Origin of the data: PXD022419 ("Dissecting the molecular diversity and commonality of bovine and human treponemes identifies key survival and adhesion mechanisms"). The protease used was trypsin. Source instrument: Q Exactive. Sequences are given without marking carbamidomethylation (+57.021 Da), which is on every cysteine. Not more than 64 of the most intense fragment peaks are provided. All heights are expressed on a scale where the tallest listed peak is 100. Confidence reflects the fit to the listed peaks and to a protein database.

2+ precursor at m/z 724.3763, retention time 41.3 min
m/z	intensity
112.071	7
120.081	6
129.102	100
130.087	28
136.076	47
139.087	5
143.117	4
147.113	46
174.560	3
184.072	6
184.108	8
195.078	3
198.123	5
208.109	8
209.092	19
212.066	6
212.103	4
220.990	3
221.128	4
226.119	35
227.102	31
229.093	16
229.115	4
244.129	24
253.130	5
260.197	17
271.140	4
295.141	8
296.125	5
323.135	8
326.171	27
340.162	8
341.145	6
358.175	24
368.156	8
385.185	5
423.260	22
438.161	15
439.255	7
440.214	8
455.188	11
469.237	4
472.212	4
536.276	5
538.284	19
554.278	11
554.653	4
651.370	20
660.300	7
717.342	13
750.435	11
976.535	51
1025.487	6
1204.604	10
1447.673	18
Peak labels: y1-H2O (129.102); y1-NH3 (130.087); imm(Y) (136.076); y1 (147.113); internal NP-CO (184.108); internal NP (212.103); b2-H2O (226.119); b2-NH3 (227.102); internal NN (229.093); b2 (244.129); y2 (260.197); internal PEV (326.171); b3-H2O (340.162); b3-NH3 (341.145); b3 (358.175); y3 (423.260); internal PEVI (439.255); internal NPEV (440.214); b4-NH3 (455.188); b4 (472.212); y4 (538.284); internal PEVID (554.278); y5 (651.370); internal PEVIDY (717.342); y6 (750.435); y8 (976.535); b9 (1025.487); y10 (1204.604)
Rank 1: DKNNPEVIDYLK
Match confidence: almost certain
Modified residues: none
Precursor error: +1.8 ppm
Matched intensity: 78%
Bond coverage: 9 of 11
Protein: Protease 2 (ptrB, S5ZKZ4)
Protein positions: 69-80
Measured neutral mass: 1446.738 Da